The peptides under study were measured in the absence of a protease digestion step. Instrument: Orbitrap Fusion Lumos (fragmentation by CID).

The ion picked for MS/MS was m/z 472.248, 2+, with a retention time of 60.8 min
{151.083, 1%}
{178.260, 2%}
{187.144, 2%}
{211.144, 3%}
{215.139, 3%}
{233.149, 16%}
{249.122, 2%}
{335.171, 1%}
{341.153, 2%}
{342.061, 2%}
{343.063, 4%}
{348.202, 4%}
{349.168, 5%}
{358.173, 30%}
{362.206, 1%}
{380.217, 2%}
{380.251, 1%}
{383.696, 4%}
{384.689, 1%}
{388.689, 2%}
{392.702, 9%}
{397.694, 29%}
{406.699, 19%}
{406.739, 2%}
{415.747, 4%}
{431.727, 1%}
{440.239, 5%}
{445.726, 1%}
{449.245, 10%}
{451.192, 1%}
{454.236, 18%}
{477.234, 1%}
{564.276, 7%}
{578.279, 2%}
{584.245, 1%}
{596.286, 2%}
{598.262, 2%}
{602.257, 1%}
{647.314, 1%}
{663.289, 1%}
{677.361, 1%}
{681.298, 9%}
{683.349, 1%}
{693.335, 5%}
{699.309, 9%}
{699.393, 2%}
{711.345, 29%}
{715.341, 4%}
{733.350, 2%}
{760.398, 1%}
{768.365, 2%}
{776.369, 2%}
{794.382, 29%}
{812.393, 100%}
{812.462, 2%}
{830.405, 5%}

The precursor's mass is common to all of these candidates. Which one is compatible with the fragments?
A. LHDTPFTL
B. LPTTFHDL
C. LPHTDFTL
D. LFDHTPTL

C (LPHTDFTL). Matched ions (b and y): 8 for A, 5 for B, 12 for C and 6 for D.

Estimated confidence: 99%
Fragment ions:
| m/z | ion |
|---|---|
| 211.144 | b2 |
| 215.139 | y2-H2O |
| 233.149 | y2 |
| 249.122 | internal-FT |
| 348.202 | b3 |
| 358.173 | y6-H2O^2 |
| 362.206 | y3-H2O |
| 380.217 | y3 |
| 397.694 | b7-H2O^2 |
| 406.699 | b7^2 |
| 449.245 | b4 |
| 451.192 | internal-PHTD |
| 477.234 | y4-H2O |
| 564.276 | b5 |
| 578.279 | y5-H2O |
| 596.286 | y5 |
| 598.262 | internal-PHTDF |
| 683.349 | a6 |
| 693.335 | b6-H2O |
| 699.309 | internal-PHTDFT |
| 711.345 | b6 |
| 715.341 | y6-H2O |
| 733.350 | y6 |
| 794.382 | b7-H2O |
| 812.393 | b7 |
| 830.405 | y7 |